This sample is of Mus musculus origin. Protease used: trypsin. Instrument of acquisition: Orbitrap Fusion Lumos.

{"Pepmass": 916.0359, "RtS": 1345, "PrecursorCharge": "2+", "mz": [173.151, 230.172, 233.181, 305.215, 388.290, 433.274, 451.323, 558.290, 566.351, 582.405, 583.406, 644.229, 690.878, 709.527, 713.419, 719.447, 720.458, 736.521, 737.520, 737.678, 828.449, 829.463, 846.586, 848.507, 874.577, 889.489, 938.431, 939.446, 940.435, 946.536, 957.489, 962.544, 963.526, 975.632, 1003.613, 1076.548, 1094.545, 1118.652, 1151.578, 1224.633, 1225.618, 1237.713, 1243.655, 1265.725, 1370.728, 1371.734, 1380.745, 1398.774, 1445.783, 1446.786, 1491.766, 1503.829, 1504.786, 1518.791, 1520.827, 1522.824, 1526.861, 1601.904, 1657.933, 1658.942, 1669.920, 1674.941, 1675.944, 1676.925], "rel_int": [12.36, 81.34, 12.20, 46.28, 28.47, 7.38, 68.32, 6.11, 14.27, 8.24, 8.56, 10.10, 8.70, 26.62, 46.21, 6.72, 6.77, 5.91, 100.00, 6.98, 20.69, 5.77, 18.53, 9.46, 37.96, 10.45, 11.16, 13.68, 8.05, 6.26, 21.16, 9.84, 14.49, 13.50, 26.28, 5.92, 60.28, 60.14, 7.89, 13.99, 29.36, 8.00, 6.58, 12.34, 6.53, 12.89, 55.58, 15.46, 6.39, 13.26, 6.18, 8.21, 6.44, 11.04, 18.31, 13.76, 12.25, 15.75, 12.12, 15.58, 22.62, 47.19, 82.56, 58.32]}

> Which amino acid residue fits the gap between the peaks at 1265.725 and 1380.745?
A residue mass of 115.027, that of aspartate (D), matches the observed gap of 115.020.

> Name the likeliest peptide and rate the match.
* (tmtpro)-K(tmtpro)HEDFDK(tmtpro) (confidence 0.99)

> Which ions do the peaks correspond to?
451.32 y1, 566.35 y2, 713.42 y3, 828.45 y4, 957.49 y5, 1094.55 y6, 737.52 b1, 874.58 b2, 1118.65 b4, 1265.73 b5, 1380.75 b6, 690.88 b6++, 1076.55 y6-H2O, 709.53 a1, 846.59 a2, 975.63 a3, 305.22 cleaved tag

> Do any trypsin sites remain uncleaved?
1; cleavage was missed after K1.

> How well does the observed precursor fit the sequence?
Compared with the calculated m/z (916.0301), the error amounts to +6.3 ppm.

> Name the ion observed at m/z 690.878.
The peak at m/z 690.878 comes from b6++, that is, the first 6 residues (KHEDFD), charge 2+.